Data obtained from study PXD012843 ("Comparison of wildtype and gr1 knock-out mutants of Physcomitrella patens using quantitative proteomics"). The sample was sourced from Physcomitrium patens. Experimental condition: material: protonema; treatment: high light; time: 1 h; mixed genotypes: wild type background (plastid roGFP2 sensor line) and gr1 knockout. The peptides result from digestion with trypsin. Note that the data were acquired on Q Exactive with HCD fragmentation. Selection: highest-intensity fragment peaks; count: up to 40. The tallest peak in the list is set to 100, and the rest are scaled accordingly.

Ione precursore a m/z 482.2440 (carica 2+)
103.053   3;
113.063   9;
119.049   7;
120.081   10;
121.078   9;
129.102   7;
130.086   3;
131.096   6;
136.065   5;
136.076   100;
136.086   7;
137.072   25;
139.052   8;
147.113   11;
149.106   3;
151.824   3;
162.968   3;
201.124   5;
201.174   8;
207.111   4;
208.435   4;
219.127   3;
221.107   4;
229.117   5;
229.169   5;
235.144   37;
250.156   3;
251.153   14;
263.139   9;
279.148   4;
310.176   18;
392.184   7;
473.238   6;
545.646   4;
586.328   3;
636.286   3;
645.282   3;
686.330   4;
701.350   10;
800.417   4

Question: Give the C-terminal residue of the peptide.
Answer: K, that is, lysine.

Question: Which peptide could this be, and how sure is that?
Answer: YVDIYYK
Confidence: 0.99
Not ruled out: nothing close

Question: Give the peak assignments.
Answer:
129.102,y1-H2O
130.086,y1-NH3
136.076,imm. Y
147.113,y1
201.124,internal-DI-CO
229.117,internal-DI
235.144,a2
263.139,b2
310.176,y2
392.184,internal-DIY
473.238,y3
586.328,y4
701.350,y5
800.417,y6

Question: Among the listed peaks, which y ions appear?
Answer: y1, y2, y3, y4, y5 and y6.